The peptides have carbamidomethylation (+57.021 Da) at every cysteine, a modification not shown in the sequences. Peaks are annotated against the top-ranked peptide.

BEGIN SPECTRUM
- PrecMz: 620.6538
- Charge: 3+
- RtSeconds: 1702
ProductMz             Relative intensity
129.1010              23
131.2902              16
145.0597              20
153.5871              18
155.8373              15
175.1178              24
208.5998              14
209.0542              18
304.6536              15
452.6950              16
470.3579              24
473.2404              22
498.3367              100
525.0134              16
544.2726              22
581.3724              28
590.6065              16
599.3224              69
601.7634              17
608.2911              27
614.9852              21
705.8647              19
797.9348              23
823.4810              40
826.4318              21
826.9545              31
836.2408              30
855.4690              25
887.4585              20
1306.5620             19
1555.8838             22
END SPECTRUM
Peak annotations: 175.12 y1; 498.34 y4; 145.06 b2; 608.29 b13++; 581.37 y5-CH4SO; 826.43 b9-H2O; 599.32 p-CH4SO+++
Match: SGGGKRPGFEGGQM[Oxidation]PLIR (90%)
Formula: C79H130N26O24S; Calculated mass: 1858.9472 Da; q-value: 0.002

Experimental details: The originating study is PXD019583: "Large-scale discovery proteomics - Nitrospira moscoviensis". Sample species: Nitrospira moscoviensis. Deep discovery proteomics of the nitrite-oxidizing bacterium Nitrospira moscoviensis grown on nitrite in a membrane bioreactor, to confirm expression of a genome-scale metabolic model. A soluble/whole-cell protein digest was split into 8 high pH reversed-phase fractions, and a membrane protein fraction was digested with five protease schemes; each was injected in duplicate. The sample: run type: fraction series; strain: M-1; genome: NZ_CP011801.1; material: cells; medium: NOB mineral salts medium with nitrite; setting: membrane bioreactor, steady state; extract: soluble protein fraction, high pH reversed-phase fractionated; fraction: high pH fraction 6. The enzyme used for digestion was trypsin. Instrument of acquisition: Q Exactive.